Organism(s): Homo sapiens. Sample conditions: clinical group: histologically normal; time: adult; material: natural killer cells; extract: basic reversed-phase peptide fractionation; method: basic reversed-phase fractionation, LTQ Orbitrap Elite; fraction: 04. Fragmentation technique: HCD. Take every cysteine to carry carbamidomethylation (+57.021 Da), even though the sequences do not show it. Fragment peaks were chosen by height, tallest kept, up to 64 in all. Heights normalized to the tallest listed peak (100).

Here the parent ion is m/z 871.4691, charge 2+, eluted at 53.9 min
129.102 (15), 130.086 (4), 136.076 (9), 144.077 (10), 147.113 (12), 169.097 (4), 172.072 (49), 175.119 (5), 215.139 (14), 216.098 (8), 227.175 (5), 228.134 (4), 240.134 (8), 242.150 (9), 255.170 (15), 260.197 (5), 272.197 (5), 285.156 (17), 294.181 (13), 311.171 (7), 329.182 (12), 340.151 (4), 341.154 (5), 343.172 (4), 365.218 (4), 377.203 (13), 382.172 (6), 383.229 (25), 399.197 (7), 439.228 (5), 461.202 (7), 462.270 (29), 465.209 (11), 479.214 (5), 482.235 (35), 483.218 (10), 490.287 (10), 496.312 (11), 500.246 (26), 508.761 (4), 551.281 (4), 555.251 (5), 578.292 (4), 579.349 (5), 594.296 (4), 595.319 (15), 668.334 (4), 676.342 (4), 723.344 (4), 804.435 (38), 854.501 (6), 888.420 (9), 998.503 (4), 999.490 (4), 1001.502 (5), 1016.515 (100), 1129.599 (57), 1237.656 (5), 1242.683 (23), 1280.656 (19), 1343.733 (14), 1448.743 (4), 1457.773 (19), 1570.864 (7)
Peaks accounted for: 129.102 -> y1-H2O, 130.086 -> y1-NH3, 144.077 -> a1, 147.113 -> y1, 169.097 -> internal PA, 172.072 -> b1, 215.139 -> internal TI, 216.098 -> internal NT, 227.175 -> internal IL, 228.134 -> internal LN, 285.156 -> b2, 294.181 -> y2, 311.171 -> internal LNT-H2O, 329.182 -> internal LNT, 343.172 -> internal DAR, 365.218 -> y3, 382.172 -> b3-NH3, 399.197 -> b3, 462.270 -> y4, 482.235 -> b4-H2O, 483.218 -> b4-NH3, 500.246 -> b4, 508.761 -> y9++, 555.251 -> internal PDARD, 595.319 -> b5-H2O, 804.435 -> y7, 998.503 -> y9-H2O, 999.490 -> y9-NH3, 1016.515 -> y9, 1129.599 -> y10, 1242.683 -> y11, 1280.656 -> b11, 1343.733 -> y12, 1448.743 -> b13, 1457.773 -> y13, 1570.864 -> y14
Proposed peptide: [Carbamyl]-QLNTILPDARDPAFK
Confidence: 0.99
Close rivals: none
Modifications: carbamylation on the N-terminus; Backbone bonds with an ion: 11 of 14